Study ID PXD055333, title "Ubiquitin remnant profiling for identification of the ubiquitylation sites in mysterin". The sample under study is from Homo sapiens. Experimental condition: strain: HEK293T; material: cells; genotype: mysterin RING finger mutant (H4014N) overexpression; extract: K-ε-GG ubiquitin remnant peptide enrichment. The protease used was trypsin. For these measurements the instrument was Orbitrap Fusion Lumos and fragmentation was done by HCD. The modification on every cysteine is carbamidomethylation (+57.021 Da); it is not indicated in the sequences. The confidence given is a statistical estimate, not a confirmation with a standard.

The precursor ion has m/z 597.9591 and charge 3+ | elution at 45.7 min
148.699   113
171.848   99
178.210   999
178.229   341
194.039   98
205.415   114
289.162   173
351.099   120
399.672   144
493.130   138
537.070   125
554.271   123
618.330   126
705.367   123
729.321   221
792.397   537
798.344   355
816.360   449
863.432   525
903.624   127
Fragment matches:
289.162 y3 +GGR
618.330 y5 +SK(gg)
705.367 y6 +S
792.397 y7 +S
863.432 y8 +A
729.321 b6
816.360 b7 +S
798.344 b7-H2O
399.672 b7-H2O(2+)
Peptide matches:
* HLDEYASIASSSK(gg)GGR (90%)
Modified residues: a diglycine remnant of ubiquitin on K13 | Chemical formula: C74H118N24O28 | Monoisotopic mass: 1790.8547 Da | Matched intensity: 53% | Bond coverage: 7 of 15 | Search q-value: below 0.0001 | Measured neutral mass: 1790.855 Da | Order not shown by the fragments: H1-A6, S12-K13, G14-R16